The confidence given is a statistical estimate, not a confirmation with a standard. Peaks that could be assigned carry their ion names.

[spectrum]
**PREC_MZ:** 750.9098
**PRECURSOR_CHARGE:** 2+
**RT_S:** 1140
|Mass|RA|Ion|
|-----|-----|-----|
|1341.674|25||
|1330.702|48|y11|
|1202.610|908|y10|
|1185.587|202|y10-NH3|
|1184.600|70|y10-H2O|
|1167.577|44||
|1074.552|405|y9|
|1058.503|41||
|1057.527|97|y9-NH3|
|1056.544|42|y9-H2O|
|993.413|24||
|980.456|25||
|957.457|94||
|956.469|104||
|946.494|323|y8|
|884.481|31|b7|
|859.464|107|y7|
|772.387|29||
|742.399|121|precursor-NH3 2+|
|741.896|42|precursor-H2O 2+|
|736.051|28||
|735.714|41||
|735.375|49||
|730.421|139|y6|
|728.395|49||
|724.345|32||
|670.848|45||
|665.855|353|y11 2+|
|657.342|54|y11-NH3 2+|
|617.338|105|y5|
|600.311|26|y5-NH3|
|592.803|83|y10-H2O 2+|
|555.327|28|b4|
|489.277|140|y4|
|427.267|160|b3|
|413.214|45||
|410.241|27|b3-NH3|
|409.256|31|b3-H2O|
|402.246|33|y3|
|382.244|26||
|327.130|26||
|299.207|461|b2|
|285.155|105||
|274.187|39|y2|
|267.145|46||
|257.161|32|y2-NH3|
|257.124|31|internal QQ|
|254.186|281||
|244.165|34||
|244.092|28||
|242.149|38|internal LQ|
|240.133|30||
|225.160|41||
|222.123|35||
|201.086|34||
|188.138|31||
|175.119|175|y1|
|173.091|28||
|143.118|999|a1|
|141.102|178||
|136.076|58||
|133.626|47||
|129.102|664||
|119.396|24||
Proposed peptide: [Carbamidomethyl]-LKQQSELQSQVR [very likely, 85%]
Modified residues: carbamidomethylation on the N-terminus; Molecular formula: C62H109N21O22; Monoisotopic mass: 1499.8056 Da; Error: -0.4 ppm; Intensity explained: 69%; Cleavages seen: 11 of 11; Organism: Homo sapiens; Observed mass: 1499.805 Da

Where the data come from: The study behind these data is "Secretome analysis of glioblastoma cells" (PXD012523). The sample is from Homo sapiens. Sample details: strain: LN308 glioblastoma cell line; material: conditioned medium (secretome); medium: serum-free DMEM; extract: ethanol-precipitated proteins, tryptic digest. The sample was digested using trypsin. Instrument: Q Exactive, HCD.